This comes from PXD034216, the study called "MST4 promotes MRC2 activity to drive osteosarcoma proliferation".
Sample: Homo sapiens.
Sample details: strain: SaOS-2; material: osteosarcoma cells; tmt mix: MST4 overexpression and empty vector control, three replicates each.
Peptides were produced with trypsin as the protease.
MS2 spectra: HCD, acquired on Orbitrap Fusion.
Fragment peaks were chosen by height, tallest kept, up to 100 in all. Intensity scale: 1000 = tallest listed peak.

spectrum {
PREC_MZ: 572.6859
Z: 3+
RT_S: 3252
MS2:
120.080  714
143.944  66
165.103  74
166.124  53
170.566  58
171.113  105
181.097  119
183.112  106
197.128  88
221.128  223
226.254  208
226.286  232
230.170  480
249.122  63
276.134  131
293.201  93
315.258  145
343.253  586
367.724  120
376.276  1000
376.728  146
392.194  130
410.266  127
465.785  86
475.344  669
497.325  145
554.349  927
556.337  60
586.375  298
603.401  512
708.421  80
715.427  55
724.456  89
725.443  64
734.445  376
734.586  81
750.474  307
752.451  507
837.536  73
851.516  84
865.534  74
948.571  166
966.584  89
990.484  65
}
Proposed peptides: {"(tmt)-LPGGPTLTFQVK(tmt)": "99%"}
Mods: a TMT 6/10/11-plex tag on the N-terminus and a TMT 6/10/11-plex tag on K12
Molecular formula: C75[13C]8H136N16[15N]2O20
Theoretical neutral mass: 1715.0387 Da
Cleavages seen: 9 of 11
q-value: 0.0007
From protein: Suppressor of SWI4 1 homolog (PPAN, Q9NQ55)
Location: 102-113
Protein's organism: Homo sapiens
Precursor neutral mass: 1715.036 Da
Residues whose order the peaks leave open: P2-G3, P5-T6
Ion assignments: 376.276 is y_1 +K(tmt); 475.344 is y_2 +V; 603.401 is y_3 +Q; 750.474 is y_4 +F; 851.516 is y_5 +T; 343.253 is b_1 +(tmt)-L; 497.325 is b_3 +PG; 554.349 is b_4 +G; 752.451 is b_6 +PT; 865.534 is b_7 +L; 966.584 is b_8 +T; 586.375 is y_3-NH3; 734.445 is b_6-H2O; 948.571 is b_8-H2O; 315.258 is a_1; 724.456 is a_6; 837.536 is a_7; 221.128 is int. TF-CO; 249.122 is int. TF; 276.134 is int. FQ; 120.080 is F immonium; 230.170 is intact tag